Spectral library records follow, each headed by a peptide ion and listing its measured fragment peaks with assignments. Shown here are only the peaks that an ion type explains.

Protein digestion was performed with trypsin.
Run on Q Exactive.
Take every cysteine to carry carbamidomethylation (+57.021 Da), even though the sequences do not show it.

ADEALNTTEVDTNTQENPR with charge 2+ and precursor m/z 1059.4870
102.055 ... 127 [imm. E]
112.087 ... 28 [imm. R-NH3]
157.134 ... 76 [internal-AL-CO]
159.077 ... 129 [a2]
173.093 ... 28 [internal-EA-CO]
175.120 ... 146 [y1]
185.129 ... 83 [internal-AL]
187.072 ... 685 [b2]
198.088 ... 29 [internal-NT-H2O]
201.088 ... 296 [internal-EA]
216.099 ... 191 [internal-NT]
231.098 ... 39 [internal-TE]
245.078 ... 162 [internal-DE]
272.172 ... 477 [y2]
288.119 ... 32 [a3]
298.104 ... 113 [b3-H2O]
316.115 ... 909 [b3]
341.146 ... 68 [internal-ENP]
359.156 ... 79 [a4]
369.141 ... 95 [b4-H2O]
369.188 ... 153 [y3-NH3]
386.215 ... 341 [y3]
387.152 ... 613 [b4]
429.202 ... 52 [internal-DEAL]
472.240 ... 82 [a5]
500.239 ... 118 [b5]
515.258 ... 132 [y4]
614.278 ... 40 [b6]
643.323 ... 130 [y5]
698.301 ... 43 [b7-NH3]
744.368 ... 188 [y6]
858.408 ... 280 [y7]
959.458 ... 971 [y8]
1057.456 ... 90 [y9-NH3]
1074.482 ... 1000 [y9]
1173.552 ... 778 [y10]
1284.580 ... 88 [y11-H2O]
1302.593 ... 606 [y11]
1403.649 ... 484 [y12]
1504.696 ... 481 [y13]
1601.709 ... 182 [y14-NH3]
1618.752 ... 305 [y14]
1732.776 ... 43 [b16]
Certainty: 99%

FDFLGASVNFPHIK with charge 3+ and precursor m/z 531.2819
110.071 ... 38 [imm. H]
120.081 ... 1000 [imm. F]
129.102 ... 20 [y1-H2O]
130.087 ... 21 [y1-NH3]
147.113 ... 27 [y1]
159.113 ... 42 [internal-SV-CO]
171.112 ... 36 [internal-LG]
187.107 ... 15 [internal-SV]
216.098 ... 21 [internal-GAS]
223.155 ... 27 [internal-HI-CO]
251.149 ... 23 [internal-HI]
260.197 ... 30 [y2]
263.103 ... 147 [b2]
301.150 ... 22 [internal-SVN]
348.203 ... 18 [internal-PHI]
397.257 ... 42 [y3]
410.168 ... 27 [b3]
494.309 ... 157 [y4]
641.370 ... 18 [y5]
755.414 ... 101 [y6]
941.525 ... 21 [y8]
Certainty: 99%